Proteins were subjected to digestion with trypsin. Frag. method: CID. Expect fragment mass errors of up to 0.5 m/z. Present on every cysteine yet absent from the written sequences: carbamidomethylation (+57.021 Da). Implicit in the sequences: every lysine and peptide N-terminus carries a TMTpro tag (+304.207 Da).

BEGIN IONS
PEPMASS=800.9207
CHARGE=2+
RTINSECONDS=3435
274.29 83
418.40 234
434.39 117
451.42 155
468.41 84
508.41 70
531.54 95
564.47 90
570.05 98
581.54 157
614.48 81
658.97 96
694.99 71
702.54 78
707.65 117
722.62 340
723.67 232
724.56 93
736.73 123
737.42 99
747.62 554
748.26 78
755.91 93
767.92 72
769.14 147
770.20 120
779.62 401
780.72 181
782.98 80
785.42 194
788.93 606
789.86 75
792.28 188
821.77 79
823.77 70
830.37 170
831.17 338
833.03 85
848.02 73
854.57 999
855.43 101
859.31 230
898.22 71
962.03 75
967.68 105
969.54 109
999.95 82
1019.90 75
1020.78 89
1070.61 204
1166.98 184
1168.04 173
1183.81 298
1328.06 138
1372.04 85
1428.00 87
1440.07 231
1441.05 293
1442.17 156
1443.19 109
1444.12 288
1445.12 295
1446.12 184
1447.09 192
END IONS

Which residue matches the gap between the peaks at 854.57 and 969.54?
The distance between the peaks is 114.97, which fits the residue mass of aspartate (D), 115.03.

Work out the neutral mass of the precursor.
1599.827 Da. Working: subtract the proton mass 1.00728 from the m/z, then multiply by 2.

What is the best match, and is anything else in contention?
LLTDGYACEVR, 99%

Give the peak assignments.
274.29 y2, 854.57 y7, 969.54 y8, 1070.61 y9, 1183.81 y10, 418.40 b1, 531.54 b2, 747.62 b4, 967.68 b6, 614.48 b3-H2O, 1020.78 b7-H2O, 792.28 parent-H2O(2+), 855.43 y7 iso1

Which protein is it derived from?
NF-kappa-B-repressing factor (NKRF, O15226), residues 235 to 245.

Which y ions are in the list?
y2, y7, y8, y9 and y10.